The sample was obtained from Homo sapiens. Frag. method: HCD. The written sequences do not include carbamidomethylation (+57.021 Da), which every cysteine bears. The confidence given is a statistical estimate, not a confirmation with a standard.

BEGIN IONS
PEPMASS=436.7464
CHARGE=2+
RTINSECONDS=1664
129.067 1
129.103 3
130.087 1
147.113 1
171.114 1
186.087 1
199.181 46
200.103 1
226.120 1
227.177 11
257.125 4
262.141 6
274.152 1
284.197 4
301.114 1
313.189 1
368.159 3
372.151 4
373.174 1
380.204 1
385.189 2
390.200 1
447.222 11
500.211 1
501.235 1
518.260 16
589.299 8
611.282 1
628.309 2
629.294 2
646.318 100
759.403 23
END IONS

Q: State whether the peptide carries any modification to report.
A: No.

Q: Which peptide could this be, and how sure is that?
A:
1. ILGAAGQDK - almost certain, 99%

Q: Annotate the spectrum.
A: 129.07 internal GA | 129.10 y1-H2O | 130.09 y1-NH3 | 147.11 y1 | 171.11 internal LG | 186.09 internal GQ | 199.18 a2 | 200.10 internal GAA | 227.18 b2 | 257.13 internal AGQ | 262.14 y2 | 284.20 b3 | 301.11 internal GQD | 313.19 internal LGAA | 372.15 internal AGQD | 373.17 y3-NH3 | 380.20 y8^2 | 390.20 y3 | 447.22 y4 | 501.24 y5-NH3 | 518.26 y5 | 589.30 y6 | 628.31 y7-H2O | 629.29 y7-NH3 | 646.32 y7 | 759.40 y8